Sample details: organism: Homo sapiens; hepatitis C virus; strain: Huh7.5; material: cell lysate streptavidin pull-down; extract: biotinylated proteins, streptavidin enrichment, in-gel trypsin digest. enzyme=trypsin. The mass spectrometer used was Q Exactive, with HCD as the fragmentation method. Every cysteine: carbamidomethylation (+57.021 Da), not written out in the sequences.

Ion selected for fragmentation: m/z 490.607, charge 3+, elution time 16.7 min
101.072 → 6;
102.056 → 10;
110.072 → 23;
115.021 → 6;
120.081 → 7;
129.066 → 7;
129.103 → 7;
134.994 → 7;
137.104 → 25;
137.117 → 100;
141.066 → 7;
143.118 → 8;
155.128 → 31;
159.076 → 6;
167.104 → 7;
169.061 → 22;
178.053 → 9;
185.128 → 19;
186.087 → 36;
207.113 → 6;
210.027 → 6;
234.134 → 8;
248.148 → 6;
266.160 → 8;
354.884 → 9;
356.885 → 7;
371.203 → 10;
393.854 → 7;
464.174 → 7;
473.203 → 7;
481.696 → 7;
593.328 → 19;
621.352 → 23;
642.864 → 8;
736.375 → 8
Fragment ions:
101.072,Q immonium
102.056,E immonium
137.117,y1-H2O
155.128,y1
169.061,b2-NH3
186.087,b2
266.160,y2-H2O
371.203,y3
593.328,y10++
621.352,y5
642.864,y11++
736.375,b7
What it could be:
1. GQVK[Label:13C(6)15N(2)]EEGINK[Label:13C(6)15N(2)]SEK[Label:13C(6)15N(2)] [0.99]
PTMs: a heavy SILAC label on K4, a heavy SILAC label on K10 and a heavy SILAC label on K13; Chemical formula: C42[13C]18H104N12[15N]6O23; Monoisotopic mass: 1468.7948 Da; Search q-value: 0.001; Protein: Poly [ADP-ribose] polymerase 1 (PARP1, P09874); Observed mass: 1468.799 Da; Residues whose order the peaks leave open: G1-Q2, K4-G7, N9-K10, S11-E12